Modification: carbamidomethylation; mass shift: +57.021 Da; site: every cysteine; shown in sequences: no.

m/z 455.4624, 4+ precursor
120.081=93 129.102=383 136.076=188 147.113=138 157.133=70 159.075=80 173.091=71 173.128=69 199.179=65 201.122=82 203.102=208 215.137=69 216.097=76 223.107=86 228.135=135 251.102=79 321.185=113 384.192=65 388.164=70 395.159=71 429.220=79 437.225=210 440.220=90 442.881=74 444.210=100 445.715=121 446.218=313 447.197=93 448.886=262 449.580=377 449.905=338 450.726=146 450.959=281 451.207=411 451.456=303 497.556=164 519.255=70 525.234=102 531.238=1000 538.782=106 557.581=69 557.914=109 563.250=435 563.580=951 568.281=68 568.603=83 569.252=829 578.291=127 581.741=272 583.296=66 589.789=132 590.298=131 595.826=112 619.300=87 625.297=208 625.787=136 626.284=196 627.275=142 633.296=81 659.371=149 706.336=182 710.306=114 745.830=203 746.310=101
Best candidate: INTAEKPFECHQCGK
Match confidence: confident
Theoretical neutral mass: 1817.8189 Da; Precursor mass error: +0.9 ppm; Explained intensity: 38%; Bonds covered: 7 of 14; Precursor neutral mass: 1817.820 Da; Stretches of unproven order: E5-K6, P7-E9, C10-G14
Ion assignments:
120.081 → imm F
129.102 → y1-H2O
147.113 → y1
228.135 → b2
388.164 → y9³⁺
395.159 → y6²⁺
450.959 → precursor-H2O⁴⁺
451.207 → precursor-NH3⁴⁺
451.456 → precursor-NH3⁴⁺ 13C
497.556 → y12³⁺
531.238 → y13³⁺
569.252 → y14³⁺
581.741 → y9²⁺
710.306 → y11²⁺
745.830 → y12²⁺

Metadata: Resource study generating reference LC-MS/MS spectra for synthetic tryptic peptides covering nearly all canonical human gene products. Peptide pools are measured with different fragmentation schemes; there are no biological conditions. The sample: run type: standard. The spectra were recorded with HCD fragmentation. These are synthetic peptides, not a digest.